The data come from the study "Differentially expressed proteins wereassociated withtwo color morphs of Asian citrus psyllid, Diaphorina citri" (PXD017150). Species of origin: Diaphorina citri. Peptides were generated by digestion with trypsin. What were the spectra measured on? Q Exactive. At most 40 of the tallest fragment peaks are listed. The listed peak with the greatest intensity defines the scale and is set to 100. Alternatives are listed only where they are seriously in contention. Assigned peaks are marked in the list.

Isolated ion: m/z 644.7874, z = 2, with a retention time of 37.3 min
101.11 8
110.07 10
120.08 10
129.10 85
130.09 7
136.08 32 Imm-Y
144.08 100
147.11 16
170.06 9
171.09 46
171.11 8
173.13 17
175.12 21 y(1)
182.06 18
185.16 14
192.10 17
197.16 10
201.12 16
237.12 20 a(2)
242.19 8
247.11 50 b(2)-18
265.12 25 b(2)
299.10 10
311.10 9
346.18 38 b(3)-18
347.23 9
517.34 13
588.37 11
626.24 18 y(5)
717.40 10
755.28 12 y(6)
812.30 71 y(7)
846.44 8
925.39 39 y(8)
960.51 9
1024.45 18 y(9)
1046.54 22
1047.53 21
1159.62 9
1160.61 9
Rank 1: YTVLGESC[Methylthio]SQR (99%)
Modified residues: methylthio (MMTS) blocking on C8; Chemical formula: C52H85N15O19S2; Calculated mass: 1287.5588 Da; Precursor mass error: +1.2 ppm; Cleavages seen: 6 of 10; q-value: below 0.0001; Taxon: Diaphorina citri; Precursor neutral mass: 1287.560 Da